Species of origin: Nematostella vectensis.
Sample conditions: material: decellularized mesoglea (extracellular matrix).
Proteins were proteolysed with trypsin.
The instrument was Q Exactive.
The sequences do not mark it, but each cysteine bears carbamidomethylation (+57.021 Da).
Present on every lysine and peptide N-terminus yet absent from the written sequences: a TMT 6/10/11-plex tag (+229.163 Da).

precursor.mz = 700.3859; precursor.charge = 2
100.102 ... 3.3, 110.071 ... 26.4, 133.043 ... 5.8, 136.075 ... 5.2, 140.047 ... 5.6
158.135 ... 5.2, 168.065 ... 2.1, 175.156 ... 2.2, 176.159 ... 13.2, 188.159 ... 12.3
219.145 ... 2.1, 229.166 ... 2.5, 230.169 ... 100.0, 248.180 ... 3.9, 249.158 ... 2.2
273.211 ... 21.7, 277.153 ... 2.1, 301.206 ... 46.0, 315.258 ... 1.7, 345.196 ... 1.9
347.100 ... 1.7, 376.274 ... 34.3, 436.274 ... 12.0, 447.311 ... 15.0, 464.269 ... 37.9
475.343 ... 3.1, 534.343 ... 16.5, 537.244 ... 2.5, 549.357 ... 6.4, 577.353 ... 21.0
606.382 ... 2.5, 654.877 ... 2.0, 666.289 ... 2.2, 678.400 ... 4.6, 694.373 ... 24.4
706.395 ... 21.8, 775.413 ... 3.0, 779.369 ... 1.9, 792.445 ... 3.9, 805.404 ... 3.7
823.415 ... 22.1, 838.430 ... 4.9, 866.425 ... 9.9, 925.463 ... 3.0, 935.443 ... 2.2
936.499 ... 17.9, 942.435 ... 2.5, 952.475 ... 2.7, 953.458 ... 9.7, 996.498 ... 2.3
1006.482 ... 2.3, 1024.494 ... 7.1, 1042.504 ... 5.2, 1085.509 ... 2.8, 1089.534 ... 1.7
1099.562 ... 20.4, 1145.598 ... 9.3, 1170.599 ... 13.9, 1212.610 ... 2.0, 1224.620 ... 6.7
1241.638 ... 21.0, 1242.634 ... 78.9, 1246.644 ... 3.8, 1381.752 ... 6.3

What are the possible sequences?
#1 AYLECSAK (prob. 0.99)

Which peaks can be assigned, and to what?
133.043 = Imm-C(cam), 136.075 = Imm-Y, 230.169 = whole tag, 249.158 = int YL-CO, 273.211 = a1, 277.153 = int YL, 301.206 = b1, 376.274 = y1, 436.274 = a2, 447.311 = y2, 464.269 = b2, 534.343 = y3, 549.357 = a3, 577.353 = b3, 678.400 = a4, 694.373 = y4, 706.395 = b4, 805.404 = y5-H2O, 823.415 = y5, 838.430 = a5, 866.425 = b5, 925.463 = a6, 935.443 = b6-H2O, 936.499 = y6, 953.458 = b6, 996.498 = a7, 1006.482 = b7-H2O, 1024.494 = b7, 1099.562 = y7

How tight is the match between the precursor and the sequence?
m/z calculated: 700.3864. Resulting error: -0.7 ppm.

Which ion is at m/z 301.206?
The peak at m/z 301.206 belongs to b1, i.e. the first residue (A), charge 1+.

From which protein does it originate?
Uncharacterized protein (NEMVEDRAFT_v1g243859, A7S9Y5), residues 155 to 162.